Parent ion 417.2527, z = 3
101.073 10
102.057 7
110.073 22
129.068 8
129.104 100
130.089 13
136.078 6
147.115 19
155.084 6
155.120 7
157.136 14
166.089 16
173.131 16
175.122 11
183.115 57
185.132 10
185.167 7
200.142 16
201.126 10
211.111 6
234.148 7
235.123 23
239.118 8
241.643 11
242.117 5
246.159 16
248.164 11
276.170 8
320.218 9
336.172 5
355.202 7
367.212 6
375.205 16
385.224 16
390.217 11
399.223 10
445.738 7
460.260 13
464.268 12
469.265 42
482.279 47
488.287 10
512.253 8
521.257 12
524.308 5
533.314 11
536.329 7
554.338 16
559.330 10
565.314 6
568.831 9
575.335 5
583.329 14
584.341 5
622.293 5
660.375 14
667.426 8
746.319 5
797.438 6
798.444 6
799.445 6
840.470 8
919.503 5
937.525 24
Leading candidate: IAKPGSITPHTK, probability 50%; else LAKPGSITPHTK, probability 50%
Mass alone cannot separate the I and L versions.
What each peak is, taking the likeliest candidate: {"129.104": "y1-H2O", "183.115": "internal-SI-H2O", "482.279": "y4", "469.265": "y9++", "937.525": "y9", "235.123": "internal-PH", "110.073": "immonium H", "147.115": "y1", "173.131": "internal-SI-CO", "385.224": "y3", "200.142": "internal-AK", "554.338": "b6", "157.136": "a2", "583.329": "y5", "130.089": "y1-NH3", "460.260": "y9-H2O++", "464.268": "y4-H2O", "248.164": "y2", "241.643": "y4++", "533.314": "y10++", "201.126": "internal-SI", "185.132": "b2", "568.831": "y11++", "840.470": "y8", "667.426": "b7", "239.118": "internal-HT", "355.202": "internal-PGSI", "536.329": "b6-H2O", "155.084": "internal-PG", "367.212": "y3-H2O", "565.314": "y5-H2O", "336.172": "internal-TPH", "242.117": "internal-PGS", "524.308": "y10-H2O++"}

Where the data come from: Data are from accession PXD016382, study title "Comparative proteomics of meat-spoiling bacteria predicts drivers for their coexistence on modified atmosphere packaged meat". Experimental condition: material: bacterial cells; medium: meat simulation medium; time: exponential growth phase. The proteins were cleaved with trypsin. MS/MS on Q Exactive HF-X, fragmentation by HCD.